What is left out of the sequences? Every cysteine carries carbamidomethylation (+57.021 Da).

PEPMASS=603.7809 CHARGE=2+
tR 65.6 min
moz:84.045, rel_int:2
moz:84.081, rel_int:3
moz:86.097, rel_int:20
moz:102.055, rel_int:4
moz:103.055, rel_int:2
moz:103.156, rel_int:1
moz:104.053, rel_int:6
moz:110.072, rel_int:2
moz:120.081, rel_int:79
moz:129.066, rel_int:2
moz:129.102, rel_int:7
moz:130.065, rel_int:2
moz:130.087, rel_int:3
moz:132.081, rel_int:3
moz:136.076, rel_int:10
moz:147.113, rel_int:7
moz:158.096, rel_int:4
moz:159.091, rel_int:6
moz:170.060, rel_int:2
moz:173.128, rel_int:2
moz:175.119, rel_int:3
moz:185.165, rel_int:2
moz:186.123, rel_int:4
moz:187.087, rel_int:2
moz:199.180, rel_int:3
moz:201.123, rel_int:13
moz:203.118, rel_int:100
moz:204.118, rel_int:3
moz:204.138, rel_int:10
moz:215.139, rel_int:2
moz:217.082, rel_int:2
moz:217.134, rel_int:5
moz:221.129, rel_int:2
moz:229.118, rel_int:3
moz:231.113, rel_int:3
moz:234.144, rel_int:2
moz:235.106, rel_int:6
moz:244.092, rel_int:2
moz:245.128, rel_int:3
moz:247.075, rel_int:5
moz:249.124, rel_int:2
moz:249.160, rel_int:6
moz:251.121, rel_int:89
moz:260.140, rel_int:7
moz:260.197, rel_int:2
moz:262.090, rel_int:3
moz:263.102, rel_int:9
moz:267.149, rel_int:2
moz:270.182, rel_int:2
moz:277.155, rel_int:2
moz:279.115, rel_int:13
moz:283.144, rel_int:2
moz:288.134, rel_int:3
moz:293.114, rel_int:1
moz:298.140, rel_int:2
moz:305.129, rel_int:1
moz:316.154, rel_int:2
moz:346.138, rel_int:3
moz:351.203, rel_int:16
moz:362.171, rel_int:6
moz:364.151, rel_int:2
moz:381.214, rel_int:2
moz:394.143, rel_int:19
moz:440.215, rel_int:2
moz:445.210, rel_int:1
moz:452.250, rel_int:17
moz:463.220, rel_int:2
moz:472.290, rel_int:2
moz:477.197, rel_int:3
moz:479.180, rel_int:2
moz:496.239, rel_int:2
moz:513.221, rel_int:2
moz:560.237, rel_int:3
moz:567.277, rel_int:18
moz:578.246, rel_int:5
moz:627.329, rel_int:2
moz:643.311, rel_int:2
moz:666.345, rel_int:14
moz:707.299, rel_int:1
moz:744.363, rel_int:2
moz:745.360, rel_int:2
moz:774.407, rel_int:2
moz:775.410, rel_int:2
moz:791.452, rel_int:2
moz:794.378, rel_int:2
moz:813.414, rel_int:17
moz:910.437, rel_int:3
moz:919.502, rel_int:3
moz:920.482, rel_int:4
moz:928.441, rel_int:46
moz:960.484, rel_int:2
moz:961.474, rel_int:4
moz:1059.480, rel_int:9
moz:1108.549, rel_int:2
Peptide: FMDFVDTFGK, probability 99%
Mods: none
Formula: C57H79N11O16S
Monoisotopic mass: 1205.5427 Da
Error: +3.8 ppm
Matched intensity: 58%
Protein match: Cysteine proteinase (PSYICH_LOCUS10992, A0A9P0D6J4)
Protein positions: 635-644
Species: Psylliodes chrysocephalus
Peak assignments: a2 251.121, Imm-F 120.081, y8 928.441, b3 394.143, y5 567.277, y4 452.250, y7 813.414, y3 351.203, y6 666.345, b2 279.115, y9 1059.480, internal DF 263.102, y1 147.113, y1-H2O 129.102, internal DFV 362.171, Imm-M 104.053, internal DF-CO 235.106, internal MD 247.075, y2-H2O 186.123, internal DFVD 477.197, internal DTF-H2O 346.138, y1-NH3 130.087, internal TF-H2O 231.113, y8-H2O 910.437, Imm-K-NH3 84.081, internal TF-CO 221.129, internal DT 217.082, internal FVDT 463.220, internal DTF 364.151, internal TF 249.124

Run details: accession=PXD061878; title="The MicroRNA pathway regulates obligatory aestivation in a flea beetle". Taxon: Psylliodes chrysocephalus. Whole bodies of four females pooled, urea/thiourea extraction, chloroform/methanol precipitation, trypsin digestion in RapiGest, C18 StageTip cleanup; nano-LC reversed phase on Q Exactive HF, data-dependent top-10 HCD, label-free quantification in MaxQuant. Conditions of this sample: material: whole body, adult females (pool of 4). Proteins were digested with trypsin. Fragmentation mode: HCD.